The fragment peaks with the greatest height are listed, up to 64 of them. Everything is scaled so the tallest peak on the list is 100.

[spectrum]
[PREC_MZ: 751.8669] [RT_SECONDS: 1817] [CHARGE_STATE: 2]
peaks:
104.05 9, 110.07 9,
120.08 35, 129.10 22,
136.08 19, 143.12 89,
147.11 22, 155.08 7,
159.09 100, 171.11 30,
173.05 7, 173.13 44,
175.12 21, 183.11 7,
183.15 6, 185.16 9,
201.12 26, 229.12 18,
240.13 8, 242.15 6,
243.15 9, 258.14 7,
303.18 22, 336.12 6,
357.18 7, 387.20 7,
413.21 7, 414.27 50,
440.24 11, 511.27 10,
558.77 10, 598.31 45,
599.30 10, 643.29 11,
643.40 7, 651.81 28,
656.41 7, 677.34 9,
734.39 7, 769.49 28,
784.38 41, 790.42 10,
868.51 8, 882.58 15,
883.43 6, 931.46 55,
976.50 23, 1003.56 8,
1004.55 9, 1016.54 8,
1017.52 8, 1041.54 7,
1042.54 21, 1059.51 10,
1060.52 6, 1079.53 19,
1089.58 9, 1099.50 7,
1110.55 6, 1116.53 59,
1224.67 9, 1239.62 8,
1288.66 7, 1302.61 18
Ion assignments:
159.09 → imm. W
1116.53 → y9
931.46 → y7
598.31 → y5
173.13 → a2
784.38 → y6
120.08 → imm. F
651.81 → y10++
201.12 → b2
303.18 → y2
175.12 → y1
1302.61 → y10
440.24 → y3
643.29 → y10-NH3++
558.77 → y9++
1059.51 → y8
511.27 → y4
110.07 → imm. H
387.20 → b3
1099.50 → y9-NH3
183.11 → b2-H2O
Proposed peptides:
  SLWGQFWSAHQR - 99%
PTMs: none | Chemical formula: C70H95N21O17 | Explained intensity: 49% | Bonds covered: 10 of 11 | Organism: Homo sapiens | Neutral mass: 1501.719 Da | Order not fixed by the main ion series: S1-L2

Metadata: Species sampled: Homo sapiens. Conditions of this sample: run type: fraction series; strain: MHCC97H; material: cells; health: hepatocellular carcinoma; method: Q Exactive, data-dependent LC-MS/MS; fraction: fraction 21. The peptide ions were fragmented by HCD.